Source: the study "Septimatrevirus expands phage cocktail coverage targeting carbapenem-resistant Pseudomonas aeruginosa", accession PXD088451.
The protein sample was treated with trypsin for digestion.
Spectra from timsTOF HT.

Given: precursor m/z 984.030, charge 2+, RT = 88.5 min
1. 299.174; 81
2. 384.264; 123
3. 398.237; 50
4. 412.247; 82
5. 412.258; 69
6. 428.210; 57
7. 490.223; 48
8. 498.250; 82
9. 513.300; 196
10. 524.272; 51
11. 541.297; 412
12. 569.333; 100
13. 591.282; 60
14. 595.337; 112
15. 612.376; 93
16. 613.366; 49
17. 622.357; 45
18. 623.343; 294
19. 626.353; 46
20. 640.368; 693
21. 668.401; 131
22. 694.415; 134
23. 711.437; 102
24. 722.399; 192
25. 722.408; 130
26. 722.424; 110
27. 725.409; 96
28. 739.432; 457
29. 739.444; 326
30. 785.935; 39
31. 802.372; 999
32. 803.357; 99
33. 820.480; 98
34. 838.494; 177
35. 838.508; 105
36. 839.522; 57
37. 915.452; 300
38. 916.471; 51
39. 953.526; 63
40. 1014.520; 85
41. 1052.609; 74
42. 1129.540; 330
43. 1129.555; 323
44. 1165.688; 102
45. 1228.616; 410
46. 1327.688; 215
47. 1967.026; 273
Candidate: ANILEVVVN(deam)VIPNTEGER
Certainty: confident, 99%
PTMs: deamidation on N9
Formula: C85H143N23O30
Theoretical neutral mass: 1966.0371 Da
Intensity explained: 68%
Bond coverage: 11 of 17
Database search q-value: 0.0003
Neutral mass: 1966.045 Da
Stretches of unproven order: A1-I3, P12-N13, E15-R18
Fragment annotation: 490.223: y4, 591.282: y5, 802.372: y7, 915.452: y8, 1014.520: y9, 1129.555: y10, 1228.616: y11, 1327.688: y12, 299.174: b3, 412.258: b4, 541.297: b5, 640.368: b6, 739.432: b7, 838.508: b8, 953.526: b9, 1052.609: b10, 1165.688: b11, 524.272: b5-17, 622.357: b6-18, 623.343: b6-17, 722.408: b7-17, 820.480: b8-18, 384.264: a4, 513.300: a5, 612.376: a6, 711.437: a7